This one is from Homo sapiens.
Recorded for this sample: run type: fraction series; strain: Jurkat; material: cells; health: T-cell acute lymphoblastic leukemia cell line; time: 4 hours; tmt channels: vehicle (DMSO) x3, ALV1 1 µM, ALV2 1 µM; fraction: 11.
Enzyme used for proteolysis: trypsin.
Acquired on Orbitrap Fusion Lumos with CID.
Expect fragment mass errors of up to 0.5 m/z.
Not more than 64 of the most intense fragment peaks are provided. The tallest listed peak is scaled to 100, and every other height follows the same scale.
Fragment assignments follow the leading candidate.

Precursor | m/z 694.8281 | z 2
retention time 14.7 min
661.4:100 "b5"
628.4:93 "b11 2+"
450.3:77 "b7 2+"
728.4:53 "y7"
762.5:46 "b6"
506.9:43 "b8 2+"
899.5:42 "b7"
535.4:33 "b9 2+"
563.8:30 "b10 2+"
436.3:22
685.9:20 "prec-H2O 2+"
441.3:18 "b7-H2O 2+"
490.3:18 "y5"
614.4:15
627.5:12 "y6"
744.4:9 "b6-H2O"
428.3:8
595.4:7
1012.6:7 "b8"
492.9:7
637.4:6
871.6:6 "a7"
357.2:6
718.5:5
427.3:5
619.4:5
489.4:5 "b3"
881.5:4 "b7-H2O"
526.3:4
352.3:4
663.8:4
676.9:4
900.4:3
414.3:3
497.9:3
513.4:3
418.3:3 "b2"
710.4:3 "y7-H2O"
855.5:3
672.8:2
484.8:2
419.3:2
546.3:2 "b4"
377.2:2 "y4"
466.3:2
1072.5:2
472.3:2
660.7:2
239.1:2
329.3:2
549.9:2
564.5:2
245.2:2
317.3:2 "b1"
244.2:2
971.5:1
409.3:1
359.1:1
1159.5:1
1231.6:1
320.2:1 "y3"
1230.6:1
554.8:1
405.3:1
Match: (tmt)-STAGDTHLGGED - 0.99
PTMs: a TMT 6/10/11-plex tag on the N-terminus; Molecular formula: C53[13C]4H90N15[15N]O24; Monoisotopic mass: 1387.6418 Da; Precursor error: -0.1 ppm; Matched intensity: 81%; Measured neutral mass: 1387.642 Da; Peptide ends: one end was not made by the enzyme